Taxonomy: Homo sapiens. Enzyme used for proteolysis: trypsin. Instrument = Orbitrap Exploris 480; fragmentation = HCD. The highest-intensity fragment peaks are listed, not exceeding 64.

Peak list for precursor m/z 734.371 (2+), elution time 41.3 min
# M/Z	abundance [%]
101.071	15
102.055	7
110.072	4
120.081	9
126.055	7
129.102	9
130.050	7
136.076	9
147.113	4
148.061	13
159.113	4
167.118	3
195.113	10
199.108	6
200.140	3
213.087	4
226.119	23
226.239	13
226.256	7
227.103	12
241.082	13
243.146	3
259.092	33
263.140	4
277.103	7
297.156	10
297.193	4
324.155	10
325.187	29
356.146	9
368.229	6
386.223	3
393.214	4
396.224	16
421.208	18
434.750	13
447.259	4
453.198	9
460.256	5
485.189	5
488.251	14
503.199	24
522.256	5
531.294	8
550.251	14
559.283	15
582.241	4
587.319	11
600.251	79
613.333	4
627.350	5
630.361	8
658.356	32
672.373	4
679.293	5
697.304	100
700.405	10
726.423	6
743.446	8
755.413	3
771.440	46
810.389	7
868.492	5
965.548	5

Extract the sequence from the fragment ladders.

Precursor m/z 734.371 at 2+ works out to 1466.727 Da neutral mass.

Series: y; read from: C-terminus; start: water plus a proton (19.018):
y1 148.061: +129.043 = E
y2 277.103: +129.042 = E
y4 503.199: +226.096 = a gap that may be E + P (this step gives no order)
y5 600.251: +97.052 = P
y6 697.304: +97.053 = P
y7 810.389: +113.085 = L/I
Remaining mass between the last y ion and MH+: 657.35 = residues not identified by this step

We read the b series from the N-terminus, starting from a proton (1.007):
b(n) 297.156: +296.149 = residues not identified by this step
b(n) 396.224: +99.068 = V
b(n) 559.283: +163.059 = Y
b(n) 658.356: +99.073 = V
b(n) 771.440: +113.084 = L/I
b(n) 868.492: +97.052 = P
b(n) 965.548: +97.056 = P

Putting the steps together: {296.149}VYVLPP{226.096}EE. This is not a full sequence. L = Leu or Ile.

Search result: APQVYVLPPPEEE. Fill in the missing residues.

296.149 = APQ (calculated 296.148)
226.096 = PE (calculated 226.095)
The whole peptide comes to 1466.729 Da, against 1466.727 measured.

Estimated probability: 99%
Identified fragments: 101.071 [imm Q]; 102.055 [imm E]; 130.050 [y1-H2O]; 136.076 [imm Y]; 148.061 [y1]; 167.118 [int PP-CO]; 195.113 [int PP]; 199.108 [int PE-CO]; 226.119 [int PQ]; 227.103 [int PE]; 259.092 [y2-H2O]; 263.140 [int VY]; 277.103 [y2]; 297.156 [b3]; 324.155 [int PPE]; 325.187 [int PQV]; 356.146 [int PEE]; 368.229 [a4]; 396.224 [b4]; 421.208 [int PPPE]; 453.198 [int PPEE]; 485.189 [y4-H2O]; 488.251 [int PQVY]; 503.199 [y4]; 531.294 [a5]; 550.251 [int PPPEE]; 559.283 [b5]; 582.241 [y5-H2O]; 587.319 [int PQVYV]; 600.251 [y5]; 630.361 [a6]; 658.356 [b6]; 679.293 [y6-H2O]; 697.304 [y6]; 700.405 [int PQVYVL]; 743.446 [a7]; 771.440 [b7]; 810.389 [y7]; 868.492 [b8]; 965.548 [b9]